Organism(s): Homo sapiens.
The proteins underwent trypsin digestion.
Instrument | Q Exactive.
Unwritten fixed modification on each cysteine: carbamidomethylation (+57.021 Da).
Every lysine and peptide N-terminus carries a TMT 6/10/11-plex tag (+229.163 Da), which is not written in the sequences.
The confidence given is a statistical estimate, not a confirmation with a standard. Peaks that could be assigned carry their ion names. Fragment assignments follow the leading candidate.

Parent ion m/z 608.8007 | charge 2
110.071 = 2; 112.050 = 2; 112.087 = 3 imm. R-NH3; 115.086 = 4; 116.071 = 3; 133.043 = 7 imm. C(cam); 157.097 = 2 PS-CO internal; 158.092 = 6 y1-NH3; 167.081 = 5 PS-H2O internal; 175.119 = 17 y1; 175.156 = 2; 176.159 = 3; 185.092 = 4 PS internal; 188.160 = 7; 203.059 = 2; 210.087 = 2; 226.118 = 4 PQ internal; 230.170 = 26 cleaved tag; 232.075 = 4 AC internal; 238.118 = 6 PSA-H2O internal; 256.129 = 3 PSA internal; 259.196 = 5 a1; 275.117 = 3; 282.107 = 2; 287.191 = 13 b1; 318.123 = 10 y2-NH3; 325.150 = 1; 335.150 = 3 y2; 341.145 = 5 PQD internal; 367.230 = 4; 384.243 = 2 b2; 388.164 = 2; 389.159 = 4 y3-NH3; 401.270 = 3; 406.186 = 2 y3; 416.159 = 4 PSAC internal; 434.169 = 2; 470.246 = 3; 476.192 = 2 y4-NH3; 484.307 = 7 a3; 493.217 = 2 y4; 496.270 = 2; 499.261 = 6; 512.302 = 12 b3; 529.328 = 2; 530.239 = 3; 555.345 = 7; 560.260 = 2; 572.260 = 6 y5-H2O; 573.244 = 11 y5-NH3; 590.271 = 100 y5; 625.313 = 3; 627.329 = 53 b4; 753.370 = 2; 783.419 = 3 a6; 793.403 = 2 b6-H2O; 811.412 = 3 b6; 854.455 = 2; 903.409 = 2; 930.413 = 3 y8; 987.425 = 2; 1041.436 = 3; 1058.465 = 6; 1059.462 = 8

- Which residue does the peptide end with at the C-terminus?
  It is arginine (R).

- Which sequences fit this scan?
  GPQDPSACR (prob. 0.99)

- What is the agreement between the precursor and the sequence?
  A theoretical m/z of 608.8007 puts the error at -0.1 ppm.